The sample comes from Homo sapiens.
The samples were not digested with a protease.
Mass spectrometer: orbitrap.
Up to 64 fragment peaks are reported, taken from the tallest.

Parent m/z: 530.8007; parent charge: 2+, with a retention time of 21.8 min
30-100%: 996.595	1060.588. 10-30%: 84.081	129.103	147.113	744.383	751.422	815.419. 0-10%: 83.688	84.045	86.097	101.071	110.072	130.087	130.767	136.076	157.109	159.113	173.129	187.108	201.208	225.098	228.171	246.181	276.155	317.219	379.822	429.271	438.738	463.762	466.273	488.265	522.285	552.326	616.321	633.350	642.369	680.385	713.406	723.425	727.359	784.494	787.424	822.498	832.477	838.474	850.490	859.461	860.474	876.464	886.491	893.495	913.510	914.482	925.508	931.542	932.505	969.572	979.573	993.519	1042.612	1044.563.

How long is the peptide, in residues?
Its length is 9 residues.

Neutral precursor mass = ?
It is 1059.587 Da, since (m/z − 1.00728) × 2 gives that value.

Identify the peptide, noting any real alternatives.
RM[Oxidation]LAQQAVK
Confidence: confident

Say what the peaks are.
147.113 [y1 +K]; 246.181 [y2 +V]; 317.219 [y3 +A]; 488.265 [b4]; 616.321 [b5 +Q]; 744.383 [b6 +Q]; 815.419 [b7 +A]; 914.482 [b8 +V]; 129.103 [y1-H2O]; 130.087 [y1-NH3]; 228.171 [y2-H2O]; 552.326 [b5-CH4SO]; 680.385 [b6-CH4SO]; 727.359 [b6-NH3]; 751.422 [b7-CH4SO]; 850.490 [b8-CH4SO]; 787.424 [a7]; 886.491 [a8]; 522.285 [precursor-NH3++]; 1060.588 [precursor]; 84.045 [Imm-Q-NH3]; 84.081 [Imm-K-NH3]; 86.097 [Imm-L/I]; 101.071 [Imm-Q]

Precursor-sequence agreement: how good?
The error is +0.9 ppm, given a calculated m/z of 530.8002.

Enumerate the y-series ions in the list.
y1, y2 and y3.

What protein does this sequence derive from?
Dolichyl-diphosphooligosaccharide--protein glycosyltransferase subunit 2 (RPN2, P04844), residues 619 to 627.